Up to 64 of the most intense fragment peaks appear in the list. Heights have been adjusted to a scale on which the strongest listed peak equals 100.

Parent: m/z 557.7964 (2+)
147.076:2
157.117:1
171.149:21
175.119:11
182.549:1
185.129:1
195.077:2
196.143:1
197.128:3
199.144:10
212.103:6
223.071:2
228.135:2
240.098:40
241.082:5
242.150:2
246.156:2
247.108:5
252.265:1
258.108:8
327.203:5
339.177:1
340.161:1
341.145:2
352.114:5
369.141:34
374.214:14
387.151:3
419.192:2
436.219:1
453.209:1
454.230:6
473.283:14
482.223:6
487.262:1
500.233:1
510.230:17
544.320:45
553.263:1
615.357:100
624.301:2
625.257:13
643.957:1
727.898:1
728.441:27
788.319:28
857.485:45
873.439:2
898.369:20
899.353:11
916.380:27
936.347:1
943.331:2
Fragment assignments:
175.119: y1 +R
246.156: y2 +A
374.214: y3 +Q
473.283: y4 +V
544.320: y5 +A
615.357: y6 +A
728.441: y7 +I
857.485: y8 +E
258.108: b2 +EQ
387.151: b3 +E
500.233: b4 +I
240.098: b2-18
241.082: b2-17
369.141: b3-18
482.223: b4-18
553.263: b5-18
624.301: b6-18
185.129: int(IA)
228.135: int(VQ)
242.150: int(AAV)
Match: EQEIAAVQAR
Estimated confidence: 0.99
Modified residues: none
Calculated monoisotopic mass: 1113.5778 Da
Error: +0.4 ppm
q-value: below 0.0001
From protein: Ribosome-binding protein 1 (Rrbp1, Q99PL5)
Protein positions: 955-964
Order not shown by the fragments: E1-Q2

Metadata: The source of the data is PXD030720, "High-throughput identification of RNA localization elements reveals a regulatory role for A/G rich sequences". Organism: Mus musculus. The sample: material: RNA pull-down eluate from differentiated neuronal cell lysate; extract: desthiobiotinylated RNA affinity purification. The digest was prepared with trypsin. Instrument: Q Exactive HF. Fragments with a clear isotope pattern were recalculated as singly charged ions.